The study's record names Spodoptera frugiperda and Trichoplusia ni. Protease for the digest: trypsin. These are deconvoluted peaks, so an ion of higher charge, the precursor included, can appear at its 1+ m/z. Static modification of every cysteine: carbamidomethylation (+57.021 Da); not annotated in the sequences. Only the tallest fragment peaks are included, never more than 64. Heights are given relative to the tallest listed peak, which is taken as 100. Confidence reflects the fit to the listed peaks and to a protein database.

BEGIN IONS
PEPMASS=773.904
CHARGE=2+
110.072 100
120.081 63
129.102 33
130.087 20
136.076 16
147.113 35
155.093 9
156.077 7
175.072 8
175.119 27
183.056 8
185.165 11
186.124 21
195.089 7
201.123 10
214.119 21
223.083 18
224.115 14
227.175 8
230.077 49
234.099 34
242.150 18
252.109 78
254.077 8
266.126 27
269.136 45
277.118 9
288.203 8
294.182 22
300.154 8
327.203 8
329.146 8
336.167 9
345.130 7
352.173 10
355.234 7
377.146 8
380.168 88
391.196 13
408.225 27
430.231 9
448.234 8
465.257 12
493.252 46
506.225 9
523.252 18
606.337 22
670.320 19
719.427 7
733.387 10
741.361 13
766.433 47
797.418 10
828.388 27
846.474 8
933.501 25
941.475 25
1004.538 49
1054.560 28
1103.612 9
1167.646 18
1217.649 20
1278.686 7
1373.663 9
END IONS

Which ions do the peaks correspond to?
mz,ion
147.113,y1 +K
294.182,y2 +F
408.225,y3 +N
523.252,y4 +D
670.320,y5 +F
741.361,y6 +A
828.388,y7 +S
941.475,y8 +L
1054.560,y9 +I
1167.646,y10 +I
252.109,b3 +GGH
380.168,b4 +Q
493.252,b5 +I
606.337,b6 +I
719.427,b7 +L
129.102,y1-18
130.087,y1-17
391.196,y3-17
506.225,y4-17
1278.686,y11-17
234.099,b3-18
224.115,a3
352.173,a4
465.257,a5
195.089,int. GH
201.123,int. LS
227.175,int. II
230.077,int. DN
242.150,int. QI
266.126,int. HQ
355.234,int. QII
377.146,int. FDN
110.072,imm. H
120.081,imm. F

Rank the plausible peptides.
  GGHQIILSAFDNFK (0.99)

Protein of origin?
Formin-like protein isoform X1 (LOC118268827, A0A9R0EJM8, Spodoptera frugiperda), residues 299 to 312 (not unique: other genes encoding it, 2).

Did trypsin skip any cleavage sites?
No missed cleavages.

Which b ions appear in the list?
b3, b4, b5, b6 and b7.

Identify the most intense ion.
m/z: 110.072 | Ion: imm. H | Description: the immonium ion of histidine